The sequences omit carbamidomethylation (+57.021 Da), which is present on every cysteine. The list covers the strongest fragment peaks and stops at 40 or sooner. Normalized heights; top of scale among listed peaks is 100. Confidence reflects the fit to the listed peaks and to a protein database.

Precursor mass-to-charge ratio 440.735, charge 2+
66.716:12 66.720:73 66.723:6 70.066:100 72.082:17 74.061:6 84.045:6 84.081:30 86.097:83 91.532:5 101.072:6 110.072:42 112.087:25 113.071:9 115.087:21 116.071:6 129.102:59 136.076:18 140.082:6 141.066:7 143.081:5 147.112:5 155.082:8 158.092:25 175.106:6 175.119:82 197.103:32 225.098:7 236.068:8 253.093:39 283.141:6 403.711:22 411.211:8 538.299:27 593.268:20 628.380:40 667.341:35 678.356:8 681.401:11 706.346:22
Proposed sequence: GRESYLR (0.95)
PTMs: none; Monoisotopic mass: 879.4563 Da; Backbone bonds with an ion: 4 of 6; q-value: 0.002; From protein: DUF481 domain-containing protein (MXAN_6090, Q1CZE8); Location: 213-219; Species: Myxococcus xanthus
Annotated peaks: 175.119 = y1+ +R | 538.299 = y4+ +SYL | 667.341 = y5+ +E | 593.268 = b5+ | 706.346 = b6+ +L | 158.092 = y1-NH3+ | 403.711 = y6-NH3++ | 197.103 = b2-NH3+ | 678.356 = a6+ | 84.045 = Imm-E-H2O | 86.097 = Imm-L/I | 112.087 = Imm-R-NH3 | 136.076 = Imm-Y

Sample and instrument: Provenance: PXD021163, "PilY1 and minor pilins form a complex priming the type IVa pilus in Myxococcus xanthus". Sample species: Myxococcus xanthus DK 1622. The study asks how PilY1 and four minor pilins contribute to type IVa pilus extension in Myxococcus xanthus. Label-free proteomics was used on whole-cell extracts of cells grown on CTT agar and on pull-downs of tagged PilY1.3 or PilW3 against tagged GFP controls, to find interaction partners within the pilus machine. The sample: strain: DK1622 derivative. The protease here was trypsin. Instrument = Q Exactive.